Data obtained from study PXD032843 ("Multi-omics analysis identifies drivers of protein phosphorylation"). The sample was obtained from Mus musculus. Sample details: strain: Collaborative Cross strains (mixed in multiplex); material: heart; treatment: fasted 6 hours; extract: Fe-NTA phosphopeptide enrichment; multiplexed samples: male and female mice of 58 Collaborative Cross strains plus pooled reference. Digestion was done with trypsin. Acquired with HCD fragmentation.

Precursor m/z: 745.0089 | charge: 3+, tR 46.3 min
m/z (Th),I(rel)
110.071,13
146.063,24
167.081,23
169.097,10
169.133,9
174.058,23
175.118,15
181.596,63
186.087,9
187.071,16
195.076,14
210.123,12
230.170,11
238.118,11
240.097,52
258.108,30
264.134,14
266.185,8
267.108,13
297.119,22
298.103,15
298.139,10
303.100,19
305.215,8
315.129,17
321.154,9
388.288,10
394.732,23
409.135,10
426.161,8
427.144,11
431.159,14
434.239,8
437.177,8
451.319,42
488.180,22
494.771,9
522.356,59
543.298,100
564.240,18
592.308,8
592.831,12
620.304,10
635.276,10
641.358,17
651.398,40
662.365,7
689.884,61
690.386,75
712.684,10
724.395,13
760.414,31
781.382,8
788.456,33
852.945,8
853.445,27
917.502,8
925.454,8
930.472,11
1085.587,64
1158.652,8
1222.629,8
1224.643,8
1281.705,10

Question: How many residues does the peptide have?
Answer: It contains 17 residues.

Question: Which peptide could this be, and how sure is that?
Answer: [+42.0106]-MEQGEAS[+79.9663]PPVPAEHEAK[+304.2071] [99%]

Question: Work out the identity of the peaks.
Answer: y1 (451.319); y2 (522.356); y3 (651.398); y4 (788.456); y4^2+ (394.732); y5 (917.502); y6^2+ (494.771); y7 (1085.587); y7^2+ (543.298); y8^2+ (592.831); y9 (1281.705); y9^2+ (641.358); y10^2+ (689.884); b1 (174.058); b2 (303.100); b3 (431.159); b4 (488.180); y11-H3PO4^2+ (724.395); y14-H3PO4^2+ (852.945); a1 (146.063); PA internal (169.097); QG internal (186.087); GE internal (187.071); EQ-H2O internal (240.097); EQ internal (258.108); EH internal (267.108); EQG-H2O internal (297.119); PAE internal (298.139); EQG internal (315.129); PAEHE internal (564.240); PAEHEA internal (635.276); Imm-H (110.071); whole tag (305.215); y10^2+ 13C (690.386)

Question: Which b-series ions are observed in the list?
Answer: b1, b2, b3 and b4.

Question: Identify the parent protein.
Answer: Rho guanine nucleotide exchange factor 10 (Arhgef10, Q8C033), residues 1 to 17.